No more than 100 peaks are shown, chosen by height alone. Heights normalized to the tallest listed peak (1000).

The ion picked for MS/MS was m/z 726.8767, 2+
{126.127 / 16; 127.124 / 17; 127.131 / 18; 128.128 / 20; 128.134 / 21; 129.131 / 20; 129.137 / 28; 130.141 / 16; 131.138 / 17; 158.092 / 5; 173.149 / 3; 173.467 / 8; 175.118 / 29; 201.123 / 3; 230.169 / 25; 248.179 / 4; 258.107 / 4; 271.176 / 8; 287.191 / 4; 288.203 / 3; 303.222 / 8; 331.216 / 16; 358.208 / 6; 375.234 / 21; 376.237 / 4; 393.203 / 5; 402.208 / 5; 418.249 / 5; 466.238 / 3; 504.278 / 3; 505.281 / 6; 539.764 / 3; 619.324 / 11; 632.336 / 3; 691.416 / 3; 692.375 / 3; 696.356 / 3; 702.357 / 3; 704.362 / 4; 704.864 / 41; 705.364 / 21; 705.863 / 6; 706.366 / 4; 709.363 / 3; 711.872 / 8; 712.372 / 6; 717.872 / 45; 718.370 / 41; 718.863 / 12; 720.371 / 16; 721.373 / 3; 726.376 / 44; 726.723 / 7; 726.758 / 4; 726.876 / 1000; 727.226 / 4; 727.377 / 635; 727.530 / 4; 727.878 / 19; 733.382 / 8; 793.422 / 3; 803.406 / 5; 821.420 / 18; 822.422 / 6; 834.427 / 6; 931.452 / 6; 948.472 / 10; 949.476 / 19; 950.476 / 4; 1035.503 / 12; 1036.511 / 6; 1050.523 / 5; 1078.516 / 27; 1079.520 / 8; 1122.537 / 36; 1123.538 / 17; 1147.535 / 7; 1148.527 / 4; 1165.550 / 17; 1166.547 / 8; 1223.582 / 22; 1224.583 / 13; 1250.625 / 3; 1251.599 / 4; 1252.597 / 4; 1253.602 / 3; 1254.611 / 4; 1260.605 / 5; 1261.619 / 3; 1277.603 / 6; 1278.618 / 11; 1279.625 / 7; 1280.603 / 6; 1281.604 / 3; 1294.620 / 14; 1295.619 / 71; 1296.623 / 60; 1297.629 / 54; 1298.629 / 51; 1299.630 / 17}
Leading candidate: (tmt)-TSSNTTQESLR
Confidence: very strong, 99%
Alternatives: n/a
Mods: a TMT 6/10/11-plex tag on the N-terminus
Share of listed intensity explained: 80%
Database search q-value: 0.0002
Source protein: Uncharacterized protein (CTHT_0052600, G0SDQ3)
Organism: Chaetomium thermophilum
Matched peaks: 726.876 = prec^2, 727.377 = prec^2 isotope, 717.872 = prec-18^2, 718.370 = prec-18^2 isotope, 1122.537 = y10, 175.118 = y1, 129.137 = reporter, 1078.516 = b8, 230.169 = tag ion, 375.234 = y3, 128.134 = reporter, 128.128 = reporter, 129.131 = reporter, 727.878 = prec^2 2nd isotope, 949.476 = b7, 127.131 = reporter, 821.420 = b6, 131.138 = reporter, 1123.538 = y10 isotope, 127.124 = reporter, 1165.550 = b9, 720.371 = b5, 331.216 = b1, 126.127 = reporter, 130.141 = reporter, 1035.503 = y9, 619.324 = b4, 948.472 = y8, 1079.520 = b8 isotope, 1166.547 = b9 isotope, 271.176 = y2-17, 303.222 = a1, 733.382 = y6, 1147.535 = b9-18, 505.281 = b3, 822.422 = b6 isotope, 358.208 = y3-17, 1036.511 = y9 isotope, 834.427 = y7, 418.249 = b2, 803.406 = b6-18, 158.092 = y1-17, 1050.523 = a8, 950.476 = b7 isotope, 258.107 = internal-QE, 376.237 = y3 isotope, 288.203 = y2, 692.375 = a5, 504.278 = y4, 201.123 = internal-SL, 721.373 = b5 isotope, 793.422 = a6, 632.336 = y5, 702.357 = b5-18

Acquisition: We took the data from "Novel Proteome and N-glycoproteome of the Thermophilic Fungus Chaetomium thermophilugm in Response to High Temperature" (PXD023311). The sample is from Thermochaetoides thermophila. Digestion: trypsin. Tandem mass spectra were obtained on Q Exactive Plus by means of HCD fragmentation.